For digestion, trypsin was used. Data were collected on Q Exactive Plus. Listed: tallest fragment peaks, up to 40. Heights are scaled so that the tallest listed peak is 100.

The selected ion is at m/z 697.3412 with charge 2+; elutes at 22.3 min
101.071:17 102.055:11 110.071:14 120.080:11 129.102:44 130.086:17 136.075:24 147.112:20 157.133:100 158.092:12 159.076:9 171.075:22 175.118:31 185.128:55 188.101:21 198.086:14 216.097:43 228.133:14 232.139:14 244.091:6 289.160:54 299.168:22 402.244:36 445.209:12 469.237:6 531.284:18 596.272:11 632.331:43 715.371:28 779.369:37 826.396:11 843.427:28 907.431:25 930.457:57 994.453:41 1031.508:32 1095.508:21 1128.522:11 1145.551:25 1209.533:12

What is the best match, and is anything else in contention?
ALNTSQM[Oxidation]TELGGR (very high)

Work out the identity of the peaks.
175.118 -> y1, 232.139 -> y2, 289.160 -> y3, 402.244 -> y4, 531.284 -> y5, 632.331 -> y6, 779.369 -> y7, 907.431 -> y8, 994.453 -> y9, 1095.508 -> y10, 1209.533 -> y11, 185.128 -> b2, 299.168 -> b3, 158.092 -> y1-NH3, 715.371 -> y7-CH4SO, 843.427 -> y8-CH4SO, 445.209 -> y8-H2O++, 930.457 -> y9-CH4SO, 1031.508 -> y10-CH4SO, 1145.551 -> y11-CH4SO, 596.272 -> y11-H2O++, 469.237 -> b5-H2O, 157.133 -> a2, 188.101 -> internal-NT-CO, 198.086 -> internal-NT-H2O, 216.097 -> internal-NT, 228.133 -> internal-LN, 101.071 -> immonium Q, 102.055 -> immonium E